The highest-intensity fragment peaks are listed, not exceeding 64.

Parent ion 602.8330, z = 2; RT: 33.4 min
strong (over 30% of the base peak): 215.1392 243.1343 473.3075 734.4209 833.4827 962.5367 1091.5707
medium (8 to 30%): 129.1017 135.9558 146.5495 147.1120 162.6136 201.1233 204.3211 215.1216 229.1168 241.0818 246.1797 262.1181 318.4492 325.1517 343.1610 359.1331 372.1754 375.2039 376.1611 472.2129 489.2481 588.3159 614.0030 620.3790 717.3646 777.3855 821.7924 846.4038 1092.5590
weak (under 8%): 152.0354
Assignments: 215.1392 = a2, 243.1343 = b2, 962.5367 = y8, 1091.5707 = y9, 734.4209 = y6, 833.4827 = y7, 473.3075 = y4, 372.1754 = b3, 376.1611 = internal NFN, 620.3790 = y5, 147.1120 = y1, 325.1517 = internal EVN-H2O, 262.1181 = internal NF, 246.1797 = y2, 343.1610 = internal EVN, 375.2039 = internal FNI, 201.1233 = internal EV-CO, 129.1017 = y1-H2O, 229.1168 = internal EV, 489.2481 = internal NFNI, 846.4038 = b7
Plausible peptides:
1. IEEVNFNIVK (confident)
Modifications: none
Bond coverage: 9 of 9
Precursor neutral mass: 1203.651 Da
Order taken from the database: none

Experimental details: The enzyme used for digestion was trypsin. Setup: Q Exactive HF, HCD.